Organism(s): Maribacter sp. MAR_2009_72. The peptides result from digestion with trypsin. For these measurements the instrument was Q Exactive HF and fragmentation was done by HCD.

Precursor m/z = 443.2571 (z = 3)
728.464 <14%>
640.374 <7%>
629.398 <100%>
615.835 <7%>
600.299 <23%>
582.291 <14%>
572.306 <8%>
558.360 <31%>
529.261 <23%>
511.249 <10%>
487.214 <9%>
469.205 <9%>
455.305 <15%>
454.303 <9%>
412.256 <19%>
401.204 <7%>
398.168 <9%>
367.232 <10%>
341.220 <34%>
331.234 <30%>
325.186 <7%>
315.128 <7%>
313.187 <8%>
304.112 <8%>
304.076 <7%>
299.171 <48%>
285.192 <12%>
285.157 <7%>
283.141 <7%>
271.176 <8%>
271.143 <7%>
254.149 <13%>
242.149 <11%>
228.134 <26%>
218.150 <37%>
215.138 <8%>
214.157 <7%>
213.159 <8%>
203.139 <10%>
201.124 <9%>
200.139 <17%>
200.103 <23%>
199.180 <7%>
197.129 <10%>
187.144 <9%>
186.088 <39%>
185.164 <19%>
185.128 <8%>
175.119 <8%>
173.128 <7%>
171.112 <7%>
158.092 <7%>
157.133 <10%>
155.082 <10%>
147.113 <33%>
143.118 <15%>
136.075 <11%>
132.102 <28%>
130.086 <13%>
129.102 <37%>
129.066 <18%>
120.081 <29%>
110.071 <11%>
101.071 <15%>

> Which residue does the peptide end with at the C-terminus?
K, that is, lysine.

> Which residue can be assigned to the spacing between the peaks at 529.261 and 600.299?
The residue mass of alanine (A) is 71.037, which matches the gap of 71.038.

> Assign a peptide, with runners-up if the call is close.
AGALTDAVANIIAK
Confidence: 0.99

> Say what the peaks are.
| m/z | ion |
|---|---|
| 147.11 | y1 |
| 218.15 | y2 |
| 331.23 | y3 |
| 558.36 | y5 |
| 629.40 | y6 |
| 728.46 | y7 |
| 129.07 | b2 |
| 200.10 | b3 |
| 313.19 | b4 |
| 529.26 | b6 |
| 600.30 | b7 |
| 129.10 | y1-H2O |
| 130.09 | y1-NH3 |
| 200.14 | y2-H2O |
| 201.12 | y2-NH3 |
| 511.25 | b6-H2O |
| 582.29 | b7-H2O |
| 101.07 | a2 |
| 285.19 | a4 |
| 572.31 | a7 |
| 242.15 | GAL internal |
| 285.16 | VAN internal |
| 299.17 | ANI internal |
| 341.22 | NII internal |
| 401.20 | ALTD internal |
| 412.26 | ANII internal |

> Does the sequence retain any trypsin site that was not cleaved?
No.